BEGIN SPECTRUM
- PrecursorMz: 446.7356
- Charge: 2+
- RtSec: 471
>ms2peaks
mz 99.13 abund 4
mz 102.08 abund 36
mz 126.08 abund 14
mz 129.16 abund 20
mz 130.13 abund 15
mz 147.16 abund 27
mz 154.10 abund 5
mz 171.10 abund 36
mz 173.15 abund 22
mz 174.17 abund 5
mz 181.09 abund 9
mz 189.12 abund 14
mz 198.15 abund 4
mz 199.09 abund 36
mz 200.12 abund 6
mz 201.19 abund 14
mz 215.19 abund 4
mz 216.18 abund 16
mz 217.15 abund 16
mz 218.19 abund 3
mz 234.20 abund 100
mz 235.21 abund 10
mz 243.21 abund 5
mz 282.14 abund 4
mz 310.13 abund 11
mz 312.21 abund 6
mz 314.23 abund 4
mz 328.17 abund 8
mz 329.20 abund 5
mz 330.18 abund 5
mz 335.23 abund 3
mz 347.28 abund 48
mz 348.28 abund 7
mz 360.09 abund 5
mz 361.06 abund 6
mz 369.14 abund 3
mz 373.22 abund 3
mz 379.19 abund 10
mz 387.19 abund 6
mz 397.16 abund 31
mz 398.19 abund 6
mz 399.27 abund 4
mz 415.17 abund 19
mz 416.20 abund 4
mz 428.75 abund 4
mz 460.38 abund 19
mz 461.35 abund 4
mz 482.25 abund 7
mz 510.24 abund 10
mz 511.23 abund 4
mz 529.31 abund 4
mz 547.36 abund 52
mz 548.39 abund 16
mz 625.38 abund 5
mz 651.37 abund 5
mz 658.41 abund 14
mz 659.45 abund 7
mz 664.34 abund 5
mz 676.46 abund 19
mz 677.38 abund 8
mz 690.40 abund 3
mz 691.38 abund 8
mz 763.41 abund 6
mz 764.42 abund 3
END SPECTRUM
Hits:
1. ESESLISK (high, 99%)
Mods: none; Formula: C37H65N9O16; Calculated monoisotopic mass: 891.4549 Da; Backbone bonds with an ion: 7 of 7; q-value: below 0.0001; Organism: Nitrosopumilus maritimus; Measured neutral mass: 891.457 Da; Order not shown by the fragments: none
Explained peaks: y1 147.16, y2 234.20, y3 347.28, y4 460.38, y5 547.36, y6 676.46, y7 763.41, y1-H2O 129.16, y2-H2O 216.18, y6-H2O 658.41, b2-H2O 199.09, b3-H2O 328.17, b4-H2O 415.17, a1 102.08, a2 189.12, b4-H2O isotope 416.20, y4 isotope 461.35, y5 isotope 548.39, y6 isotope 677.38, y7 isotope 764.42

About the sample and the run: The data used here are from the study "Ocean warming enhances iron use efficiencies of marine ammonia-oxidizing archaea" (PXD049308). The sample analysed here came from Nitrosopumilus maritimus SCM1. Sample details: strain: SCM1; material: whole cells; medium: trace metal clean medium with 1 mM ammonia. The digest was prepared with trypsin. Measured on Orbitrap Fusion. Fragments were measured at unit resolution, so match them within 0.5 m/z.